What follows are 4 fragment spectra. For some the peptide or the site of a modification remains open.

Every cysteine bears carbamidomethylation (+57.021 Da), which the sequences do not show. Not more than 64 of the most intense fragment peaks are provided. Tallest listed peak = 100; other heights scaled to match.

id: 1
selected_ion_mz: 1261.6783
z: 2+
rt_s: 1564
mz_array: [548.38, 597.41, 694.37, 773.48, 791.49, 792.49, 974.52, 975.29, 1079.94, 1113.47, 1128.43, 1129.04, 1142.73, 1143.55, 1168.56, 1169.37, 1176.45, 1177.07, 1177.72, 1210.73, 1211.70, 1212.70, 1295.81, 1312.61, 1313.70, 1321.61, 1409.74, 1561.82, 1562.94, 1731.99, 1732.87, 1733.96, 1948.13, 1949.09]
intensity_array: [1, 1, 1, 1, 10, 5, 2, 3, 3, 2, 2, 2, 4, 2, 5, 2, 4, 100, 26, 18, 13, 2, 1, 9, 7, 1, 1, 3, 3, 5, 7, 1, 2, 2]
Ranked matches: {"GLPPPLPQQQQQPPPQPPPQQPK": "probable"}
Modified residues: none
Annotated peaks: 597.41 [y5]; 694.37 [y6]; 773.48 [y7-H2O]; 791.49 [y7]; 792.49 [y7 13C]; 1079.94 [y19 2+]; 1177.07 [y21 2+]; 1210.73 [y11]; 1211.70 [y11 13C]; 1312.61 [b12]; 1313.70 [b12 13C]; 1409.74 [b13]; 1731.99 [b16]

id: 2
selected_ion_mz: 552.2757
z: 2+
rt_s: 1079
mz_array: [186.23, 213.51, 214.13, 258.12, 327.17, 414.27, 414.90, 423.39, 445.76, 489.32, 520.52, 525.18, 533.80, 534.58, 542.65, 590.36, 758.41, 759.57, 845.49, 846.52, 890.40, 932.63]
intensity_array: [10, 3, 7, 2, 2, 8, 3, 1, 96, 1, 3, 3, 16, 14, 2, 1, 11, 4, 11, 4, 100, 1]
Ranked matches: {"NVPANFNEAK": "uncertain"}
Annotated peaks: 186.23 [a2]; 214.13 [b2]; 445.76 [y8 2+]; 590.36 [y5-H2O]; 890.40 [y8]

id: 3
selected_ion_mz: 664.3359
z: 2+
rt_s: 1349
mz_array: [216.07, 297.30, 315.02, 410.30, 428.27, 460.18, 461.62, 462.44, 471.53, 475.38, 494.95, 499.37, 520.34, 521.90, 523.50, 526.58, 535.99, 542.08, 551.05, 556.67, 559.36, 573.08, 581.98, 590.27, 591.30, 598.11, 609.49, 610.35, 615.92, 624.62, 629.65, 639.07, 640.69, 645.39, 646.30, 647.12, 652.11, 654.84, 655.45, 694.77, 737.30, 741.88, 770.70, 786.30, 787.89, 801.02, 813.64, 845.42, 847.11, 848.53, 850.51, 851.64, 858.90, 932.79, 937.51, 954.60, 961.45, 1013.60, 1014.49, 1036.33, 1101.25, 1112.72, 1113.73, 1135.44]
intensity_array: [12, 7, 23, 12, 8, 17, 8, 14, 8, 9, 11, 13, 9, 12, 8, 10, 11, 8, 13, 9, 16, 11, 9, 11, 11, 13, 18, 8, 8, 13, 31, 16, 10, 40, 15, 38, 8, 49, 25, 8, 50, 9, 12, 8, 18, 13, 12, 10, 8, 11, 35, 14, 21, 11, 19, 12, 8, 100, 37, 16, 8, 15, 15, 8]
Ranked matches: {"NSLYLQM[Oxidation]STVR": "secure"}
Modified residues: oxidation on M7
Annotated peaks: 297.30 [b3-H2O]; 315.02 [b3]; 460.18 [b4-H2O]; 462.44 [y4]; 591.30 [b5]; 609.49 [y5]; 610.35 [y5 13C]; 654.84 [precursor-H2O 2+]; 737.30 [y6]; 848.53 [b7-H2O]; 850.51 [y7]; 851.64 [y7 13C]; 1013.60 [y8]; 1014.49 [y8 13C]; 1135.44 [b10-H2O]

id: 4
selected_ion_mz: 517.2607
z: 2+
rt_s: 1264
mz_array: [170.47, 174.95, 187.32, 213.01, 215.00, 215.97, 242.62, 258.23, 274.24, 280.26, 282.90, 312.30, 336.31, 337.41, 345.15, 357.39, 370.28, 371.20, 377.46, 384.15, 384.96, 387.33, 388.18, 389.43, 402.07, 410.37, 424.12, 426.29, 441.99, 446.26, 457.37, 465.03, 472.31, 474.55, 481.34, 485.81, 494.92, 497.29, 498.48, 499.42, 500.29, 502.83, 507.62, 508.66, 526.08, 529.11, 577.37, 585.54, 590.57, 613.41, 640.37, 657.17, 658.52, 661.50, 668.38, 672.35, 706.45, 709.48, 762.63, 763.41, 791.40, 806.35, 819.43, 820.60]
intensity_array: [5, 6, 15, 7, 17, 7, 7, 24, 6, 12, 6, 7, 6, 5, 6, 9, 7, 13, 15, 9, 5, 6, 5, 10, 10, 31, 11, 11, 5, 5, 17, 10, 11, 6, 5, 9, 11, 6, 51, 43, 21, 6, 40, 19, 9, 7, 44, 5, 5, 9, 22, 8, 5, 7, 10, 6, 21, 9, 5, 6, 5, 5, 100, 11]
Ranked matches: unidentified

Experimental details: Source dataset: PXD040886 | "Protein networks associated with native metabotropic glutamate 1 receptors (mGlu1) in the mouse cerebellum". The sample was obtained from Mus musculus. The study identifies proteins associated with native metabotropic glutamate receptor 1 (mGlu1) in mouse cerebellum by co-immunoprecipitation with anti-mGlu1α antibodies followed by LC-MS/MS. Immunoprecipitations from wild-type cerebellum were compared with those from Grm1 knockout cerebellum, which served as controls for nonspecific binding, using two antibodies (rabbit and guinea pig). Recorded for this sample: material: cerebellum; treatment: immunoprecipitation with anti-mGlu1α antibody. Proteins were cut into peptides with trypsin. Precursors were fragmented using CID; instrument: LTQ Orbitrap. Low-resolution MS/MS; allow 0.5 m/z on fragment masses.